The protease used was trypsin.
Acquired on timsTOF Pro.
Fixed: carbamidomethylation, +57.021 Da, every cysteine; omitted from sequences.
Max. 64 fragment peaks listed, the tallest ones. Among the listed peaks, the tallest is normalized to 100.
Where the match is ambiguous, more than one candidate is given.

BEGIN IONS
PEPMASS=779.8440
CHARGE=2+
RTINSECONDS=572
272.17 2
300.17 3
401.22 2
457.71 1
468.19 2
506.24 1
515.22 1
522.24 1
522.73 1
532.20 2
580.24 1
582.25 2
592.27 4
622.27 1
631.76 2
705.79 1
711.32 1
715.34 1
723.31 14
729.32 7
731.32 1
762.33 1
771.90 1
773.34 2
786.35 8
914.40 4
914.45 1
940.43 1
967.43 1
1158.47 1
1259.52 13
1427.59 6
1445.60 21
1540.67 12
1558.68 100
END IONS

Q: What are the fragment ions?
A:
592.27	y5
729.32	y6 +H
786.35	y7 +G
914.40	y8 +Q
457.71	y8++
1158.47	y10 +DE
1259.52	y11 +T
1445.60	y12 +W
723.31	y12++
300.17	b2 +IW
401.22	b3 +T
773.34	b6 +DEQ
967.43	b8 +GH
711.32	y6-H2O
1427.59	y12-H2O
272.17	a2
1558.68	precursor
532.20	int(WTDE)

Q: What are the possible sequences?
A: IWTDEQGHSSNER (secure)

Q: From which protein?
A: Uncharacterized protein LOC113040279 (LOC113040279, A0A6P6J4K2, Carassius auratus), residues 175 to 187 (shared; other genes: 3).

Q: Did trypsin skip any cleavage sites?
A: No.

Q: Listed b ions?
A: b2, b3, b6 and b8.

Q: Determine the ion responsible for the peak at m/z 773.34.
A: m/z: 773.34 | Ion: b6 | Description: the first 6 residues (IWTDEQ), charge 1+